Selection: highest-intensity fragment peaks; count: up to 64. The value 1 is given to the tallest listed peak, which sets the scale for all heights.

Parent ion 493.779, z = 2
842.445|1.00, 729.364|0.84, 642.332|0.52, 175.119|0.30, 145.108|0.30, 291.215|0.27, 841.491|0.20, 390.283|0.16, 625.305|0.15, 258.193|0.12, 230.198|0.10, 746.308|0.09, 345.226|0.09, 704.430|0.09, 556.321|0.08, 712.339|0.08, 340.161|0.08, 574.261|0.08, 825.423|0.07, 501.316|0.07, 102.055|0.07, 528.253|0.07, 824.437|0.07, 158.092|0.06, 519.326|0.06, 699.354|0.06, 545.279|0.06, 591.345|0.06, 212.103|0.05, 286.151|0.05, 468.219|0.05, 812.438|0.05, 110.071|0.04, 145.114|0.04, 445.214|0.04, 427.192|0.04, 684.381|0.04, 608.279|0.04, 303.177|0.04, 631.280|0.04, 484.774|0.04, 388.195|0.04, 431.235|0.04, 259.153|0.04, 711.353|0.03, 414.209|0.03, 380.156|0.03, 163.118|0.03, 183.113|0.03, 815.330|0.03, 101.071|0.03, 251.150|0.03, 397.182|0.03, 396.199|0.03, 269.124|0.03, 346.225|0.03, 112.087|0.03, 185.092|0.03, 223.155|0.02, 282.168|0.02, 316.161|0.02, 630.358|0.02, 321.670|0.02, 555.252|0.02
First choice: (+144.10)-LSPNQQR (prob. 0.99)
Share of listed intensity explained: 53%
Bond coverage: 6 of 6
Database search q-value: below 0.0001
Source protein: Neural cell adhesion molecule 1 (Ncam1, P13595)
Protein positions: 62-68
Protein's organism: Mus musculus
Order taken from the database: none
Fragment ions: {"y1": 175.12, "y2": 303.18, "y3": 431.24, "y4": 545.28, "y5": 642.33, "y5²⁺": 321.67, "y6": 729.36, "b1": 258.19, "b2": 345.23, "b4": 556.32, "b5": 684.38, "b6": 812.44, "y1-NH3": 158.09, "y2-NH3": 286.15, "y3-NH3": 414.21, "y4-NH3": 528.25, "y5-NH3": 625.31, "y6-H2O": 711.35, "y6-NH3": 712.34, "a1": 230.20, "precursor-H2O²⁺": 484.77, "int SP": 185.09, "int PN": 212.10, "int PNQ": 340.16, "int SPNQ": 427.19, "int PNQQ": 468.22, "imm. Q": 101.07, "imm. R-NH3": 112.09, "intact tag": 145.11}

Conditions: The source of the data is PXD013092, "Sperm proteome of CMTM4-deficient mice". Organism(s): Mus musculus. Sample conditions: material: sperm; itraq mix: Cmtm4 knockout and wild type. Proteins were subjected to digestion with trypsin. The measurements were made on Q Exactive.